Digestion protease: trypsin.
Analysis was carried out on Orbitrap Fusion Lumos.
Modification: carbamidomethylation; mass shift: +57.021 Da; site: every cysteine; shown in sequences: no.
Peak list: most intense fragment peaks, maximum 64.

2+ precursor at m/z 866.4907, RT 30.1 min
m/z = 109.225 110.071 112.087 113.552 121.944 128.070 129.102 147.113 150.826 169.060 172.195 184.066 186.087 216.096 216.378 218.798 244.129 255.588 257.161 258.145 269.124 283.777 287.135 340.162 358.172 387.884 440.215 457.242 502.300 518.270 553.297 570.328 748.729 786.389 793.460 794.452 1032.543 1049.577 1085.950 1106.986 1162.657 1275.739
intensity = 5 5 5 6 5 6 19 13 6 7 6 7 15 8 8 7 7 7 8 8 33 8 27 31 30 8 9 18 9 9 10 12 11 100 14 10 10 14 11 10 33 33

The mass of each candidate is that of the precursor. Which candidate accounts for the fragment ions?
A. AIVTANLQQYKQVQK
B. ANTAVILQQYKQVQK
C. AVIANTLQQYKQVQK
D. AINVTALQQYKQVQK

Best fit: B

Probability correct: 0.99
Annotated peaks:
| m/z | ion |
|---|---|
| 129.102 | y1-H2O |
| 147.113 | y1 |
| 169.060 | b2-NH3 |
| 186.087 | b2 |
| 216.096 | int NT |
| 257.161 | y2-H2O |
| 258.145 | y2-NH3 |
| 269.124 | b3-H2O |
| 287.135 | b3 |
| 340.162 | b4-H2O |
| 358.172 | b4 |
| 440.215 | b5-NH3 |
| 457.242 | b5 |
| 502.300 | y4 |
| 553.297 | b6-NH3 |
| 570.328 | b6 |
| 793.460 | y6 |
| 794.452 | b8-NH3 |
| 1032.543 | y8-NH3 |
| 1049.577 | y8 |
| 1162.657 | y9 |
| 1275.739 | y10 |